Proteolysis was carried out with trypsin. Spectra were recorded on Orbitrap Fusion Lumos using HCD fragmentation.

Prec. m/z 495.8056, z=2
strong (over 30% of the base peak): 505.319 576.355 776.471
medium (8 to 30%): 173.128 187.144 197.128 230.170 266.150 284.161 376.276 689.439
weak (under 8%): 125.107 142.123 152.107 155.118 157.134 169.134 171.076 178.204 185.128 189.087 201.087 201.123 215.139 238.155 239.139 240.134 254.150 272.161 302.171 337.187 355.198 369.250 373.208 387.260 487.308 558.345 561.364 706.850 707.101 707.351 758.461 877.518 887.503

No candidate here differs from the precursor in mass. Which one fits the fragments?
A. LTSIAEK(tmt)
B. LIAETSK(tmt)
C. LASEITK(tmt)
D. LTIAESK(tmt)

A, peptide LTSIAEK(tmt).

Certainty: 98%
Peak annotations:
ion	m/z
int(IA-CO)	157.134
int(TS-H2O)	171.076
int(SI-CO)	173.128
int(IA)	185.128
a2	187.144
int(TS)	189.087
b2-H2O	197.128
int(AE)	201.087
int(SI)	201.123
b2	215.139
whole tag	230.170
int(SIA-H2O)	254.150
int(SIA)	272.161
b3-H2O	284.161
b3	302.171
int(TSIA)	373.208
y1	376.276
y2-H2O	487.308
y2	505.319
y3-H2O	558.345
y3	576.355
y4	689.439
y5-H2O	758.461
y5	776.471
y6	877.518